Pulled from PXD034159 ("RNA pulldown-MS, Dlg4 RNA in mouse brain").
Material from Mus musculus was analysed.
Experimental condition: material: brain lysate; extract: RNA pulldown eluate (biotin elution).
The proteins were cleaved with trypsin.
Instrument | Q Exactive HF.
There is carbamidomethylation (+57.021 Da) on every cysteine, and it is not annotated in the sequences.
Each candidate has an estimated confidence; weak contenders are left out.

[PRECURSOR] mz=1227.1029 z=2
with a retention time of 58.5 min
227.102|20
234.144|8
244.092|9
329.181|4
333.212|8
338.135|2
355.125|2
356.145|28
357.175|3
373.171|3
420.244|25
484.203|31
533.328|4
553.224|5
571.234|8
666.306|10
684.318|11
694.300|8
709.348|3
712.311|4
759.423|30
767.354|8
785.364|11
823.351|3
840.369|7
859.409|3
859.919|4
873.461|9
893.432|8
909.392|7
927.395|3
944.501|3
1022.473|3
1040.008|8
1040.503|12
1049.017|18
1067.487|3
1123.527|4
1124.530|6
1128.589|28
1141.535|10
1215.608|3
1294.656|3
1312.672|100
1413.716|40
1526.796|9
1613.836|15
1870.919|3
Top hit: EGGLPEEQSLTPSPSANPEISVSK
Estimated confidence: 0.99
Competing matches: none in contention
Molecular formula: C104H169N27O41
Calculated mass: 2452.1969 Da
Mass error: -2.3 ppm
Bonds covered: 17 of 23
From protein: LIM and calponin homology domains-containing protein 1 (Limch1, Q3UH68)
Measured neutral mass: 2452.191 Da
Assigned peaks: 227.102 = internal PE, 234.144 = y2, 244.092 = b3, 329.181 = a4, 333.212 = y3, 338.135 = internal PEE-H2O, 356.145 = internal PEE, 357.175 = b4, 420.244 = y4, 484.203 = internal PEEQ, 533.328 = y5, 571.234 = internal PEEQS, 684.318 = a7, 694.300 = b7-H2O, 712.311 = b7, 759.423 = y7, 823.351 = b8-NH3, 840.369 = b8, 873.461 = y8, 909.392 = b9-H2O, 927.395 = b9, 944.501 = y9, 1022.473 = b10-H2O, 1040.008 = y20-H2O++, 1040.503 = y20-H2O++ iso1, 1049.017 = y20++, 1123.527 = b11-H2O, 1124.530 = b11-H2O iso1, 1128.589 = y11, 1141.535 = b11, 1215.608 = y12, 1294.656 = y13-H2O, 1312.672 = y13, 1413.716 = y14, 1526.796 = y15, 1613.836 = y16, 1870.919 = y18